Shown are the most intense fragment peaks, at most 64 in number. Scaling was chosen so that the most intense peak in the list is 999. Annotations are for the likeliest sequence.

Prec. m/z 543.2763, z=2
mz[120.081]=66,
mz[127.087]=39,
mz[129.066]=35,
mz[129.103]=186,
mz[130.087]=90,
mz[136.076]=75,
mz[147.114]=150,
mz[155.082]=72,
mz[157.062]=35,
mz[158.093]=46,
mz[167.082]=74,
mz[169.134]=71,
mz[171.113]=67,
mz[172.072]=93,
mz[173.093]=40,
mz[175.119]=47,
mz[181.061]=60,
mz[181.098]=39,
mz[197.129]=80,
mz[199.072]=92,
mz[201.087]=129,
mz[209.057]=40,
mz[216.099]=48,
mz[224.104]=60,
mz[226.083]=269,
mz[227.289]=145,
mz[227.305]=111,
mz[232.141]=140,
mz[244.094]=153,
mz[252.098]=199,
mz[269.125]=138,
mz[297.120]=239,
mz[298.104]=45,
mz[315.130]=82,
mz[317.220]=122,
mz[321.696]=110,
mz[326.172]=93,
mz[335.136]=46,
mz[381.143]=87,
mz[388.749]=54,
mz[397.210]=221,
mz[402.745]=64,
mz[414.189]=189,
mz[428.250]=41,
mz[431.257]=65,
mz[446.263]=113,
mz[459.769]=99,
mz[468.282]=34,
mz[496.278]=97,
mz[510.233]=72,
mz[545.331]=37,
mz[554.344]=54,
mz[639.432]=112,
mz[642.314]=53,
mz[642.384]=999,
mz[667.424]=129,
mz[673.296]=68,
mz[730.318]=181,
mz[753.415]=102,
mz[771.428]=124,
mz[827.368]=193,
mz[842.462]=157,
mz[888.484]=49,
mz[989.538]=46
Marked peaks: 147.114 = y1 +K | 317.220 = y3 +AV | 446.263 = y4 +E | 545.331 = y5 +V | 642.384 = y6 +P | 321.696 = y6++ | 771.428 = y7 +E | 842.462 = y8 +A | 244.094 = b2 +EN | 315.130 = b3 +A | 129.103 = y1-H2O | 130.087 = y1-NH3 | 428.250 = y4-H2O | 753.415 = y7-H2O | 226.083 = b2-H2O | 297.120 = b3-H2O | 298.104 = b3-NH3 | 216.099 = a2 | 169.134 = internal PV-CO | 171.113 = internal AV | 173.093 = internal AE-CO | 197.129 = internal PV | 201.087 = internal AE | 326.172 = internal EPV | 397.210 = internal AEPV | 496.278 = internal PVEAV
Putative peptide: ENAEPVEAVK, very high
Mods: none
Formula: C46H76N12O18
Monoisotopic mass: 1084.5401 Da
Error: -1.8 ppm
Share of listed intensity explained: 55%
Cleavages seen: 7 of 9
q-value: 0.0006
Observed mass: 1084.538 Da
Residues the ladder does not order: E1-N2, A8-V9

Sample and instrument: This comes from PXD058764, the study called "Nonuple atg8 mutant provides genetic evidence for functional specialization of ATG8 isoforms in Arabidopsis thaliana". The specimen is from Arabidopsis thaliana. The sample: strain: Col-0; material: seedlings, 7-day-old; extract: streptavidin pull-down of biotinylated proteins, on-bead trypsin digest. Peptides were produced with trypsin as the protease. Fragment spectra were generated by HCD and measured on Orbitrap Exploris 480.